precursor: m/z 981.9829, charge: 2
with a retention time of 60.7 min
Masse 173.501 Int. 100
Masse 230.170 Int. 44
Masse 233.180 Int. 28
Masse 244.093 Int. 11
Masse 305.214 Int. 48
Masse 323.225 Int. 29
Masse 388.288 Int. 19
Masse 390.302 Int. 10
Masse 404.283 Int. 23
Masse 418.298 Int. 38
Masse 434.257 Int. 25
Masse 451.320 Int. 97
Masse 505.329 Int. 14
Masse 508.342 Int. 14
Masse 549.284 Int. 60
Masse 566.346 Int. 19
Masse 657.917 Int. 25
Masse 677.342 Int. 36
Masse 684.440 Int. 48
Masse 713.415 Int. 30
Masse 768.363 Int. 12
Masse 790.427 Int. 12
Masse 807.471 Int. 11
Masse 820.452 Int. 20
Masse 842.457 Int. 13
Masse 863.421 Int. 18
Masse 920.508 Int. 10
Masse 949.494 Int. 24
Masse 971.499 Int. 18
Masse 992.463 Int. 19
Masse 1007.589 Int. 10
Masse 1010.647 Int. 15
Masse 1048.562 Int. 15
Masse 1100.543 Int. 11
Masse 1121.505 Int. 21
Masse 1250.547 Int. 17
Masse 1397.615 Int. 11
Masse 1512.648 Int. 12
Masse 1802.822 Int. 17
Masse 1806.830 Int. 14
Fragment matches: y1 +K[+304.2071] at 451.320, y2 +D at 566.346, y3 +F at 713.415, y4 +E at 842.457, y5 +E at 971.499, y6 +E at 1100.543, b1 +[+304.2071]-E at 434.257, b2 +D at 549.284, b3 +Q at 677.342, b4 +W at 863.421, b5 +E at 992.463, b6 +E at 1121.505, b7 +E at 1250.547, b8 +F at 1397.615, b9 +D at 1512.648, intact tag at 305.214
Rank 1: [+304.2071]-EDQWEEEFDK[+304.2071], 0.99
Modified residues: a TMTpro tag on the N-terminus and a TMTpro tag on K10 | Formula: C75[13C]14H129N15[15N]4O30 | Mass error: +0.4 ppm | Intensity explained: 45% | Protein's organism: Rattus norvegicus | Measured neutral mass: 1961.951 Da | Order not fixed by the main ion series: none

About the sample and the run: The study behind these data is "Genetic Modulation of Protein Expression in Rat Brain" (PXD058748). Sample origin: Rattus norvegicus. Recorded for this sample: material: whole brain. Proteolytic enzyme: trypsin. Spectra were recorded on Orbitrap Fusion using HCD fragmentation.